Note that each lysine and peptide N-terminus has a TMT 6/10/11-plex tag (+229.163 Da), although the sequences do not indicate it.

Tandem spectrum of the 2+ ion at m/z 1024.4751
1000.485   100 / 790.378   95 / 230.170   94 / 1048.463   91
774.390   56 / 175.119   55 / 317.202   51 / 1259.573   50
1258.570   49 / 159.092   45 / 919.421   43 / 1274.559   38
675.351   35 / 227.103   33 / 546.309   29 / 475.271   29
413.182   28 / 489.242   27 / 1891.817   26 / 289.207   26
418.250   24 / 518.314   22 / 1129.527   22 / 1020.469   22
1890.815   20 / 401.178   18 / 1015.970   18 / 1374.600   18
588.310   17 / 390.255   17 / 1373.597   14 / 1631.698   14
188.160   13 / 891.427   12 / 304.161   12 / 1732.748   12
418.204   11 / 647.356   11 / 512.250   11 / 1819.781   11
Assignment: STGAEDEEPEWVANER
Confidence: confident, 99%
Mods: only the fixed ones
Calculated monoisotopic mass: 2046.9333 Da
Error: +1.1 ppm
Backbone bonds with an ion: 14 of 15
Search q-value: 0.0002
Protein: Reticulocalbin-3 (scf, Q9W0H8)
Residues the ladder does not order: P9-E10
Annotation: {"y1": 175.119, "y2": 304.161, "y3": 418.204, "y4": 489.242, "y5": 588.310, "y6": 774.390, "y8": 1000.485, "y9": 1129.527, "y10": 1258.570, "y11": 1373.597, "b1": 317.202, "b2": 418.250, "b3": 475.271, "b4": 546.309, "b5": 675.351, "b6": 790.378, "b7": 919.421, "b8": 1048.463, "b10": 1274.559, "y3-NH3": 401.178, "a1": 289.207, "a2": 390.255, "a4": 518.314, "a5": 647.356, "a7": 891.427, "a8": 1020.469, "precursor-NH3^2+": 1015.970, "internal EP": 227.103, "internal PEW": 413.182, "internal PEWV": 512.250, "Imm-W": 159.092, "cleaved tag": 230.170, "y10 iso1": 1259.573, "y11 iso1": 1374.600}

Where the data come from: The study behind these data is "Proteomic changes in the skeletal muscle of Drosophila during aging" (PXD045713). The sample comes from Drosophila melanogaster. Sample conditions: run type: fraction series; strain: w1118; material: thorax (skeletal muscle), male; mixed conditions: age 1 week and 8 weeks; fraction: 13. The peptides result from digestion with trypsin. The instrument was Orbitrap Fusion, and the fragmentation method was HCD.